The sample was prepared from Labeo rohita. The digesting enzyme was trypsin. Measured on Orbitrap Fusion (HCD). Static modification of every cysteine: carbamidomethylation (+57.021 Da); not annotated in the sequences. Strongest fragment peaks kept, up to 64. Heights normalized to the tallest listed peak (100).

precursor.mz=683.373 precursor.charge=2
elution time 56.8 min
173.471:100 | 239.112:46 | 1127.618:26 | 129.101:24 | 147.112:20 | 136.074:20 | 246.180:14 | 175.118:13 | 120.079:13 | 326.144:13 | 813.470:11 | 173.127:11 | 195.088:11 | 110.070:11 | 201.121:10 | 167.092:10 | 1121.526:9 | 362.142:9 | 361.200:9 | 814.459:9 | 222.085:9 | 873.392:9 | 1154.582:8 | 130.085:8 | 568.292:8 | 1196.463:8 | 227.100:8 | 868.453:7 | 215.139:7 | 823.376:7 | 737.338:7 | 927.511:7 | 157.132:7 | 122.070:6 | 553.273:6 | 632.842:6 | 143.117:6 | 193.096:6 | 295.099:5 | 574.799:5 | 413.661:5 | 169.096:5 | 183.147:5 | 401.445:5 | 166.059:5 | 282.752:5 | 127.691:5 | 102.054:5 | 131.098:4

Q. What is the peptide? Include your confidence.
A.
  THSLNPLELDVK (99%)

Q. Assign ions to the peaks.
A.
| m/z | ion |
|---|---|
| 239.112 | b2 |
| 1127.618 | y10 |
| 129.101 | y1-H2O |
| 147.112 | y1 |
| 246.180 | y2 |
| 326.144 | b3 |
| 813.470 | y7 |
| 110.070 | Imm-H |
| 361.200 | y3 |
| 130.085 | y1-NH3 |
| 568.292 | int. PLELD |
| 927.511 | y8 |
| 553.273 | b5 |
| 632.842 | y11^2 |
| 102.054 | Imm-E |

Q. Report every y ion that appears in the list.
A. y1, y2, y3, y7, y8, y10 and y11.